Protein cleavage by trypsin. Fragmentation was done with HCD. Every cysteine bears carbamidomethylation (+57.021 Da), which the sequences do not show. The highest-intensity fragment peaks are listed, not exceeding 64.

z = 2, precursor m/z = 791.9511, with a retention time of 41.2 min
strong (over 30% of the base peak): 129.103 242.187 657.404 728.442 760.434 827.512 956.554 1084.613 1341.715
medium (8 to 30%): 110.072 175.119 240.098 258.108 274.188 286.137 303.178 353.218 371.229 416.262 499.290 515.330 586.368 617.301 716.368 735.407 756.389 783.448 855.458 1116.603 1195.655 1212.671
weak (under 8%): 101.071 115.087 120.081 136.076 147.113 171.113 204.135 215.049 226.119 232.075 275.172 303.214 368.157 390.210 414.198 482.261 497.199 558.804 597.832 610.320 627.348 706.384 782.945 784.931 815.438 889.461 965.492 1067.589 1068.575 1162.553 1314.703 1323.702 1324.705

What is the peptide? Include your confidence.
LKEQQEVAAAVIQR (0.99)

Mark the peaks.
101.071 = imm Q | 171.113 = int VA | 175.119 = y(1) | 240.098 = int EQ-H2O | 242.187 = b(2) | 258.108 = int EQ | 303.178 = y(2) | 353.218 = b(3)-H2O | 371.229 = b(3) | 416.262 = y(3) | 482.261 = b(4)-NH3 | 499.290 = b(4) | 515.330 = y(4) | 586.368 = y(5) | 597.832 = y(11)-H2O++ | 610.320 = b(5)-NH3 | 627.348 = b(5) | 657.404 = y(6) | 728.442 = y(7) | 735.407 = y(13)++ | 756.389 = b(6) | 782.945 = precursor-H2O++ | 827.512 = y(8) | 855.458 = b(7) | 956.554 = y(9) | 1067.589 = y(10)-NH3 | 1068.575 = b(10) | 1084.613 = y(10) | 1195.655 = y(11)-NH3 | 1212.671 = y(11) | 1323.702 = y(12)-H2O | 1324.705 = y(12)-H2O isotope | 1341.715 = y(12)